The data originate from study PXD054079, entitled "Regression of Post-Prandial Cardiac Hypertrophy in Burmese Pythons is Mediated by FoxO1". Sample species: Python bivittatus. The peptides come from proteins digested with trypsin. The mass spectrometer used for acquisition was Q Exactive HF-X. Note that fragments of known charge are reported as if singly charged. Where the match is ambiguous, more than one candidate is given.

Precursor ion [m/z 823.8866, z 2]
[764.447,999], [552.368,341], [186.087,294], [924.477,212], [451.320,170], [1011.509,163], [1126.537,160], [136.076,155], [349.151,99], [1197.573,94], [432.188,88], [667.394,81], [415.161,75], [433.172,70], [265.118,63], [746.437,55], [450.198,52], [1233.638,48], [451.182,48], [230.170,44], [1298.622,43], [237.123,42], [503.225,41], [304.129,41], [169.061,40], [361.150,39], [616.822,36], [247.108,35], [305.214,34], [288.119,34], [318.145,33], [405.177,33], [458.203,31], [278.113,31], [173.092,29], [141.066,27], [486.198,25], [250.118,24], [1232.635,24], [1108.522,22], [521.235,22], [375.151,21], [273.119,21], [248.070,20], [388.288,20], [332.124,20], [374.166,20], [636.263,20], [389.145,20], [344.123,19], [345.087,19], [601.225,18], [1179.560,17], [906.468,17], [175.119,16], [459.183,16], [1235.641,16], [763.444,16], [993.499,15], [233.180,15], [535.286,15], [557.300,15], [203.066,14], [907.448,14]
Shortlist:
1. ANYTADSC[Carbamidomethyl]PDTK[TMTpro] | 99%
Molecular formula: C62[13C]7H108N16[15N]2O26S; Monoisotopic mass: 1645.7578 Da; Mass error: +0.5 ppm; Intensity explained: 84%; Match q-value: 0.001; Source protein: Titin (TTN, A0A9F5I8Y1); Species: Python bivittatus; Measured neutral mass: 1645.759 Da
Ion assignments: 451.320 (y1), 552.368 (y2), 667.394 (y3), 764.447 (y4), 924.477 (y5), 1011.509 (y6), 1126.537 (y7), 1197.573 (y8), 1298.622 (y9), 186.087 (b2), 349.151 (b3), 450.198 (b4), 521.235 (b5), 636.263 (b6), 746.437 (y4-H2O), 906.468 (y5-H2O), 907.448 (y5-NH3), 993.499 (y6-H2O), 1108.522 (y7-H2O), 1179.560 (y8-H2O), 169.061 (b2-NH3), 332.124 (b3-NH3), 432.188 (b4-H2O), 433.172 (b4-NH3), 503.225 (b5-H2O), 173.092 (int(TA)), 203.066 (int(DS)), 237.123 (int(YT-CO)), 247.108 (int(YT-H2O)), 248.070 (int(SC[Carbamidomethyl])), 250.118 (int(NY-CO)), 265.118 (int(YT)), 278.113 (int(NY)), 288.119 (int(TAD)), 375.151 (int(TADS)), 451.182 (int(YTAD)), 136.076 (immonium Y), 305.214 (cleaved tag)